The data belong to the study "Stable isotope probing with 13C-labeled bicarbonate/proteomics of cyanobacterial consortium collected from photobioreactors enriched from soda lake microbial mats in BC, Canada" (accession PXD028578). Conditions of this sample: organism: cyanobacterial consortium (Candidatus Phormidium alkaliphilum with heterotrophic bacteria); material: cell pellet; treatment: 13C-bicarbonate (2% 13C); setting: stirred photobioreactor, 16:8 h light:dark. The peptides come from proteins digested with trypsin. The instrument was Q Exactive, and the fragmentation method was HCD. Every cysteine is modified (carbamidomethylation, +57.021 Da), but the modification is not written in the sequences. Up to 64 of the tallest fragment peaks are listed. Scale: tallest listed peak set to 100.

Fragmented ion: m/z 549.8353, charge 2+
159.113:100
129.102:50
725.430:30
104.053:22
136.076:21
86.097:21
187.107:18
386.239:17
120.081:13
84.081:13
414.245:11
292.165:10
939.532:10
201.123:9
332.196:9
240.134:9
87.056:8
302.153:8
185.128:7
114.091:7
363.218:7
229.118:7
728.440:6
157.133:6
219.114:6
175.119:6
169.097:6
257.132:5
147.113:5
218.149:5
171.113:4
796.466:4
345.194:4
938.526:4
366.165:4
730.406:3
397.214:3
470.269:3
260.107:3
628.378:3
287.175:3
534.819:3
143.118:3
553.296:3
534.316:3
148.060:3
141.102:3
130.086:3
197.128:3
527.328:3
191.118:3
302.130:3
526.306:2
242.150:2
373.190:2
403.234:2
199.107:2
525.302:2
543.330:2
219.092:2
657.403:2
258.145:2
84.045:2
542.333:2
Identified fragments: y(1) 175.119; y(5) 657.403; y(6) 728.440; b(2) 187.107; b(3) 258.145; b(2)-H2O 169.097; b(3)-H2O 240.134; b(6)-NH3 553.296; a(2) 159.113; imm Q-NH3 84.045; imm L/I 86.097
Top candidate: VSAIAQQILR
P(correct): 99%
Mods: none
Formula: C48H87N15O14
Monoisotopic mass: 1097.6557 Da
Precursor mass error: +0.3 ppm
Share of listed intensity explained: 32%
Probably co-isolated: LGMAPTIPAAR (2+, m/z 549.31): b(2) 171.113; b(3) 302.153; b(4) 373.190; y(4) 414.245; y(5) 527.328; y(6) 628.378; y(7) 725.430; y(8) 796.466